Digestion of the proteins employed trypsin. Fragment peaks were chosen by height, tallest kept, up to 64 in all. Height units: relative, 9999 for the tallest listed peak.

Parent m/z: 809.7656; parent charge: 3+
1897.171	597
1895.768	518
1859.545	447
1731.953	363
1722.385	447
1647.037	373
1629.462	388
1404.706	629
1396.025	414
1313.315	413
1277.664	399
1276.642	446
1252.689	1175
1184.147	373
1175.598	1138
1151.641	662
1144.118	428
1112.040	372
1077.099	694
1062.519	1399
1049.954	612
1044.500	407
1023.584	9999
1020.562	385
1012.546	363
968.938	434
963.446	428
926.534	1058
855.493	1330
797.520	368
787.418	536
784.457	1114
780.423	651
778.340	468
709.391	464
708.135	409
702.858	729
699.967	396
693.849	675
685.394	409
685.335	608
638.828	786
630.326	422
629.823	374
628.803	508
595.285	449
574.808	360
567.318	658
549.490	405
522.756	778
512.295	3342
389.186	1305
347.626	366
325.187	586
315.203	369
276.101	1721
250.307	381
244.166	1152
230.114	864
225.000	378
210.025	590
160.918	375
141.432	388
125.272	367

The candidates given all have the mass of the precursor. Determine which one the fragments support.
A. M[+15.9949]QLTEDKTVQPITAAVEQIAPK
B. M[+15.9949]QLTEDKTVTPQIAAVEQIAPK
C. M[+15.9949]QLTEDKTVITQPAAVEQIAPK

Option C, M[+15.9949]QLTEDKTVITQPAAVEQIAPK. Matched ions (b and y): 10 for A, 10 for B and 19 for C.

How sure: 0.99
Peaks accounted for: 230.114 TQ internal, 244.166 y2, 276.101 b2, 315.203 y3, 325.187 b3-CH4SO, 389.186 b3, 512.295 y10^2+, 522.756 b9-H2O^2+, 567.318 y11-H2O^2+, 629.823 b11-H2O^2+, 630.326 b11-H2O^2+ iso1, 638.828 b11^2+, 685.394 y6, 693.849 b12-H2O^2+, 702.858 b12^2+, 784.457 y7, 855.493 y8, 926.534 y9, 963.446 b8, 1023.584 y10, 1044.500 b9-H2O, 1062.519 b9, 1151.641 y11, 1175.598 b10, 1252.689 y12, 1276.642 b11, 1404.706 b12